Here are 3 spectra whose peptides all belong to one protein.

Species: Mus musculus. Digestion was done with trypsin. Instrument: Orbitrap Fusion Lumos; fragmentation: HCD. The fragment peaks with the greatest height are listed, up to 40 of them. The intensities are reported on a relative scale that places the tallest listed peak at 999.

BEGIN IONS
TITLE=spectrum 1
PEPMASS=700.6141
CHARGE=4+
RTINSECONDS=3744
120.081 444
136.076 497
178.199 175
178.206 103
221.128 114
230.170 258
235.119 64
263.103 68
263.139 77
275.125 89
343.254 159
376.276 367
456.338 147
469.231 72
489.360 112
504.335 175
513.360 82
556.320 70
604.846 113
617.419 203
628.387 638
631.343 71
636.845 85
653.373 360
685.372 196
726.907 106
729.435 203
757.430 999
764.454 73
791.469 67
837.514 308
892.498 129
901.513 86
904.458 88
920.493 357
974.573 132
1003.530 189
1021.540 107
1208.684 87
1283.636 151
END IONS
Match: (+229.16)-LLGDEYTFDFPPHHHM(+15.99)IQK(+229.16)
Conf.: secure, 99%
Other possibilities: none
Annotation: 120.081 = Imm-F, 136.076 = Imm-Y, 230.170 = intact tag, 235.119 = internal PH, 263.103 = internal FD, 275.125 = internal HH, 343.254 = b1, 376.276 = y1, 456.338 = b2, 469.231 = internal PPHH, 504.335 = y2, 513.360 = b3, 604.846 = y8-CH4SO²⁺, 617.419 = y3, 628.387 = b4, 636.845 = y8²⁺, 653.373 = y9-CH4SO²⁺, 685.372 = y9²⁺, 729.435 = a5, 757.430 = b5, 764.454 = y4, 837.514 = y5-CH4SO, 892.498 = a6, 901.513 = y5, 920.493 = b6, 974.573 = y6-CH4SO, 1003.530 = b7-H2O, 1021.540 = b7, 1208.684 = y8-CH4SO, 1283.636 = b9

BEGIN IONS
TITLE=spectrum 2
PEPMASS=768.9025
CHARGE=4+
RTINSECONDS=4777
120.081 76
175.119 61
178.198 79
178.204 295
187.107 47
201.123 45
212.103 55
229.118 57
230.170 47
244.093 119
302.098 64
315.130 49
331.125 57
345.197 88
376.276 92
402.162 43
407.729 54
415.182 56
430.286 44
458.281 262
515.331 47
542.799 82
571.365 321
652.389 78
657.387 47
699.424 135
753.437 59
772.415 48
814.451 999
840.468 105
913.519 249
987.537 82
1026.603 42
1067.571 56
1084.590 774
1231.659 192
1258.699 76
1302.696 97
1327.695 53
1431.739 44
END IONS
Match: (+229.16)-DILQDVLDADLSNEAFPFSTHQLVR
Conf.: secure, 99%
Other possibilities: none
Annotation: 120.081 = Imm-F, 175.119 = y1, 201.123 = internal LS, 229.118 = internal LD, 230.170 = intact tag, 244.093 = internal QD, 302.098 = internal DAD, 315.130 = internal NEA, 331.125 = internal SNE, 345.197 = b1, 402.162 = internal SNEA, 415.182 = internal LDAD, 430.286 = a2, 458.281 = b2, 515.331 = y4, 542.799 = y9²⁺, 571.365 = b3, 652.389 = y5, 699.424 = b4, 753.437 = y6, 814.451 = b5, 840.468 = y7, 913.519 = b6, 987.537 = y8, 1026.603 = b7, 1067.571 = y9-NH3, 1084.590 = y9, 1231.659 = y10, 1302.696 = y11, 1327.695 = b10, 1431.739 = y12

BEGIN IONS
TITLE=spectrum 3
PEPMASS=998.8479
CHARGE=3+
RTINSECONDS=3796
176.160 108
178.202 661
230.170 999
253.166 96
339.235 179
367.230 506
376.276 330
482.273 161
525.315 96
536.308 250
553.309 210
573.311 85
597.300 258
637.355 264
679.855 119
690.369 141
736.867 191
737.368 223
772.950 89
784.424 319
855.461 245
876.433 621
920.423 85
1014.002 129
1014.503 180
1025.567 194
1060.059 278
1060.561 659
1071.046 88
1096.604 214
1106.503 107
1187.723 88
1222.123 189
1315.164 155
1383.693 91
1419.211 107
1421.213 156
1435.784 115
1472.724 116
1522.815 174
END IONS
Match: (+229.16)-HWHADLRPDDSPLEAGLAFTC(+57.02)K(+229.16)
Conf.: secure, 99%
Other possibilities: none
Annotation: 230.170 = intact tag, 339.235 = a1, 367.230 = b1, 376.276 = y1, 482.273 = internal DLRP, 525.315 = a2, 536.308 = y2, 553.309 = b2, 573.311 = b7²⁺, 637.355 = y3, 690.369 = b3, 736.867 = b10²⁺, 737.368 = b10²⁺+i, 784.424 = y4, 855.461 = y5, 876.433 = b5, 1014.002 = b16²⁺, 1014.503 = b16²⁺+i, 1025.567 = y7, 1060.059 = y17²⁺, 1060.561 = y17²⁺+i, 1096.604 = y8, 1435.784 = y11, 1472.724 = b10, 1522.815 = y12

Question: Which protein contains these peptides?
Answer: Sarcosine dehydrogenase, mitochondrial (Sardh, Q99LB7).

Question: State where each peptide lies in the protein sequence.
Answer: LLGDEYTFDFPPHHHMIQK (542-560), DILQDVLDADLSNEAFPFSTHQLVR (693-717), HWHADLRPDDSPLEAGLAFTCK (780-801).

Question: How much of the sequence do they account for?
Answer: In residues: 66 of 919, or 7%.